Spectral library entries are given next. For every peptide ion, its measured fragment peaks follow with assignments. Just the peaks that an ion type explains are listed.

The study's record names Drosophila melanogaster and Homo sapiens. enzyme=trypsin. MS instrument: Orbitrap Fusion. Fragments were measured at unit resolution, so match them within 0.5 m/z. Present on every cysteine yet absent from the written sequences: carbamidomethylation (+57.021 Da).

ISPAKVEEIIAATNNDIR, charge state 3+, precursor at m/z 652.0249
173.15|34 "a2"
175.17|23 "y1"
201.17|50 "b2"
288.22|66 "y2"
517.26|16 "y4"
631.28|33 "y5"
732.30|67 "y6"
733.34|29 "y6 isotope"
767.36|48 "b15-H2O^2+"
803.34|73 "y7"
804.35|33 "y7 isotope"
854.37|41 "b8"
855.39|23 "b8 isotope"
874.40|100 "y8"
875.34|49 "y8 isotope"
967.44|55 "b9"
968.41|33 "b9 isotope"
987.44|20 "y9"
How sure: very high

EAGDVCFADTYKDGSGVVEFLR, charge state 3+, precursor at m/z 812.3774
136.18|10 "imm(Y)"
173.14|30 "a2"
183.12|19 "b2-H2O"
187.21|18 "b4^2+"
201.17|10 "b2"
355.15|56 "b4-H2O"
373.19|10 "b4"
435.27|17 "y3"
454.20|18 "b5-H2O"
564.31|14 "y4"
663.37|23 "y5"
664.35|10 "y5 isotope"
736.07|15 "y13^2+"
793.56|21 "y14^2+"
819.48|18 "y7"
820.43|10 "y7 isotope"
902.66|61 "y16^2+"
963.46|26 "y9"
964.48|17 "y9 isotope"
973.67|19 "y17-H2O^2+"
982.66|100 "y17^2+"
1032.17|31 "y18^2+"
1078.47|32 "y10"
1079.43|20 "y10 isotope"
1118.24|35 "y20^2+"
How sure: very high

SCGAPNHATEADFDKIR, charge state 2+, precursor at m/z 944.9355
175.07|20 "y1"
288.13|8 "y2"
305.03|22 "b3"
348.07|9 "a4"
376.02|10 "b4"
416.19|34 "y3"
417.12|9 "y3 isotope"
651.91|19 "y11^2+"
678.29|40 "y5"
679.21|12 "y5 isotope"
696.21|9 "a7"
709.32|8 "y12^2+"
724.13|10 "b7"
757.80|100 "y13^2+"
793.09|15 "y6 or y14^2+"
795.13|15 "b8"
821.48|23 "y15^2+"
864.35|20 "y7"
865.35|9 "y7 isotope"
896.09|18 "b9"
901.65|8 "y16^2+"
1094.33|19 "y9"
1095.30|17 "y9 isotope"
1165.39|24 "y10"
1166.41|17 "y10 isotope"
How sure: very high